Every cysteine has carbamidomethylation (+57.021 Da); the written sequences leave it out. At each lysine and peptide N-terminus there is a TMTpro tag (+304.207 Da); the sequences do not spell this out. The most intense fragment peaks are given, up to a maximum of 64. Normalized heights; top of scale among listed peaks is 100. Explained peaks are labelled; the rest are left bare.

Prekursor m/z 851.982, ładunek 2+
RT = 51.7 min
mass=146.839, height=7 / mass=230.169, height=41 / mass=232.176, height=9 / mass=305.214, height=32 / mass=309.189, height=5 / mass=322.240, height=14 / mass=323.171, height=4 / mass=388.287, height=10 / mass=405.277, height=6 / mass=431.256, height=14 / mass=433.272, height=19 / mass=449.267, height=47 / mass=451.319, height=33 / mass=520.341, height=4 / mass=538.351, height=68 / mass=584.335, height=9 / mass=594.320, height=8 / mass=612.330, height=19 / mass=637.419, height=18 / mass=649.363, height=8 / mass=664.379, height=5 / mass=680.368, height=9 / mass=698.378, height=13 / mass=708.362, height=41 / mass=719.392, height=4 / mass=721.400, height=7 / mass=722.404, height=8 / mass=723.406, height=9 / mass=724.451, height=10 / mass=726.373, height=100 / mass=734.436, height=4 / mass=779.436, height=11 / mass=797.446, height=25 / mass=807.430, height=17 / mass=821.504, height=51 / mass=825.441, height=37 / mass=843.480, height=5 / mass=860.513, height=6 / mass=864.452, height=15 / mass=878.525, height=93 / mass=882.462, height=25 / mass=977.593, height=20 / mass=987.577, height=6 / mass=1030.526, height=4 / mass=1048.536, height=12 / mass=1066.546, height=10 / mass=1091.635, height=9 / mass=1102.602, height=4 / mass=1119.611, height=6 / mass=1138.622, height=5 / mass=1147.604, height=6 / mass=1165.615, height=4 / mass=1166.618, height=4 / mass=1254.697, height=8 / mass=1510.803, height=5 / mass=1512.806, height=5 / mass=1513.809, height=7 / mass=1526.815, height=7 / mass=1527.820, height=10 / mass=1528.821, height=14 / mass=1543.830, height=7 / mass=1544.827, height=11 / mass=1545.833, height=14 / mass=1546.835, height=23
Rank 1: not identified

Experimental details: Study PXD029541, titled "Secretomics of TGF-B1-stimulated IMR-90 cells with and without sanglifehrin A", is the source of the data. This one is from Homo sapiens. Protein digestion was performed with trypsin.